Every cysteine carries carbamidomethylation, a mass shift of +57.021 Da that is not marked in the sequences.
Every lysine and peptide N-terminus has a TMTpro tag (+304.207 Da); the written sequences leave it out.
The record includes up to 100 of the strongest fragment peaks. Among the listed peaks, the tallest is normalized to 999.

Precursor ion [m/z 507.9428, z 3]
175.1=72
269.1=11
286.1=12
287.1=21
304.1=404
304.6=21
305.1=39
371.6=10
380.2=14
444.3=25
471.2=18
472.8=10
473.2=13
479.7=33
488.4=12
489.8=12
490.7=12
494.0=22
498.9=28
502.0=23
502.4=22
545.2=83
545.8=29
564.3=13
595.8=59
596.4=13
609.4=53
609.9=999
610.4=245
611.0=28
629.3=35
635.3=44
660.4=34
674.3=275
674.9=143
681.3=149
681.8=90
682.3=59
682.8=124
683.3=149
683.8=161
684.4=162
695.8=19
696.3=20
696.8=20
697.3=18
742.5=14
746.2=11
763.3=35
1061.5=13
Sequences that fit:
#1 RGQIQAMEER	firm
Modifications: only the fixed ones; Chemical formula: C56[13C]7H109N19[15N]2O20S; Mass error: +0.8 ppm; Bonds covered: 6 of 9; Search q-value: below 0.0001; Taxon: Streptomyces formicae; Neutral mass: 1520.807 Da; Residues whose order the peaks leave open: R1-I4
Ion assignments: 609.9 is b(8)^2+ | 304.1 is y(2) | 674.3 is b(9)^2+ | 545.2 is b(7)^2+ | 175.1 is y(1) | 635.3 is y(5) | 629.3 is b(3)-NH3 | 763.3 is y(6) | 479.7 is b(6)^2+ | 444.3 is b(5)^2+ | 502.0 is precursor-H2O^3+ | 287.1 is y(2)-NH3

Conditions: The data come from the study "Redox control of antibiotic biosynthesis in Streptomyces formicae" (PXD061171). Sample source (organism): Streptomyces formicae. The sample was digested using trypsin. Tandem mass spectra were obtained on Orbitrap Eclipse by means of CID fragmentation. Expect fragment mass errors of up to 0.5 m/z.